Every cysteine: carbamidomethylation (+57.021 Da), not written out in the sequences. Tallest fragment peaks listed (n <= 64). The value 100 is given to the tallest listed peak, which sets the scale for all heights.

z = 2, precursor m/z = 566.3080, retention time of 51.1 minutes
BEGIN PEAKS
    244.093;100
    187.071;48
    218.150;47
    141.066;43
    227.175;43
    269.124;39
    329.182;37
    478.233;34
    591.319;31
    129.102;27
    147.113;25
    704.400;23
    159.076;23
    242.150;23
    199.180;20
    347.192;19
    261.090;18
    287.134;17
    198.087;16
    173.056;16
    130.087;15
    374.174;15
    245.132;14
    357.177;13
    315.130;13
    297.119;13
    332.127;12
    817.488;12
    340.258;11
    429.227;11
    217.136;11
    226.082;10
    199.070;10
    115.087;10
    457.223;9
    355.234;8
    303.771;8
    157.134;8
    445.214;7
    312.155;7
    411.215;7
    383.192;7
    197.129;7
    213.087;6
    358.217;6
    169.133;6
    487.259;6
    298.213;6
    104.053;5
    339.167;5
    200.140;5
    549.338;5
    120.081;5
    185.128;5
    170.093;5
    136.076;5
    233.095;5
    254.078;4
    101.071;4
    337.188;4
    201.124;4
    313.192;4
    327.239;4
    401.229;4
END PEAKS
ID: ADGALLLMEAK (prob. 0.99)
Elemental formula: C49H86N12O16S | Calculated mass: 1130.6005 Da | Share of listed intensity explained: 76% | Bonds covered: 9 of 10 | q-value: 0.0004 | Protein's organism: Drosophila melanogaster
Matched peaks: M immonium at 104.053; y1-H2O at 129.102; y1-NH3 at 130.087; y1 at 147.113; internal-AL-CO at 157.134; a2 at 159.076; internal-DG at 173.056; internal-AL at 185.128; b2 at 187.071; internal-LL-CO at 199.180; y2-H2O at 200.140; y2-NH3 at 201.124; internal-LM-CO at 217.136; y2 at 218.150; b3-H2O at 226.082; internal-LL at 227.175; internal-ME-CO at 233.095; internal-GAL at 242.150; b3 at 244.093; internal-LM at 245.132; internal-ME at 261.090; a4 at 287.134; b4-H2O at 297.119; internal-ALL at 298.213; b4 at 315.130; y3-H2O at 329.182; internal-MEA at 332.127; internal-LLL at 340.258; y3 at 347.192; internal-GALL at 355.234; internal-DGAL at 357.177; internal-LLM at 358.217; internal-LME at 374.174; internal-LMEA at 445.214; y4 at 478.233; internal-LLME at 487.259; y5 at 591.319; y6 at 704.400; y7 at 817.488

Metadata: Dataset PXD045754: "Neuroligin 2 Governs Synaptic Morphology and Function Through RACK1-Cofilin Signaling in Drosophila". The sample analysed here came from Drosophila melanogaster. Recorded for this sample: extract: affinity pull-down. Proteolysis was carried out with trypsin. Note that the data were acquired on Q Exactive with HCD fragmentation.